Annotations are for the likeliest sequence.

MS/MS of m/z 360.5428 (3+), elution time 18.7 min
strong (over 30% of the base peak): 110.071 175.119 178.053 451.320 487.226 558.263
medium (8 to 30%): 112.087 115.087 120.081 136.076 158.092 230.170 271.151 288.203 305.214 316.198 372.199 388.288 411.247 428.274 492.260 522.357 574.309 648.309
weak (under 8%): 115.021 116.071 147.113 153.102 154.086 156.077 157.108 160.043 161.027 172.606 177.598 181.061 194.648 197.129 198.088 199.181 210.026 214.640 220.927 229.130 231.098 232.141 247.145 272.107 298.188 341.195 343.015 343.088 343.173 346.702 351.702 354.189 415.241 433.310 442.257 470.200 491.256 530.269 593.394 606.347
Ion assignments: 451.320 y1 +K[TMTpro]; 522.357 y2 +A; 593.394 y3 +A; 271.151 b2 +RN; 372.199 b3 +T; 487.226 b4 +D; 558.263 b5 +A; 433.310 y1-H2O; 354.189 b3-H2O; 177.598 b3-H2O++; 470.200 b4-NH3; 530.269 a5; 112.087 R-NH3 immonium; 305.214 whole tag
Top candidate: RNTDAAK[TMTpro] (98%)
Calculated monoisotopic mass: 1078.6056 Da
Error: +0.9 ppm
Matched intensity: 36%
Bonds covered: 5 of 6
Measured neutral mass: 1078.607 Da
Order taken from the database: R1-N2

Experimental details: The study's record names Acyrthosiphon pisum and Mus musculus. The protease here was trypsin. For these spectra the fragmentation method was HCD.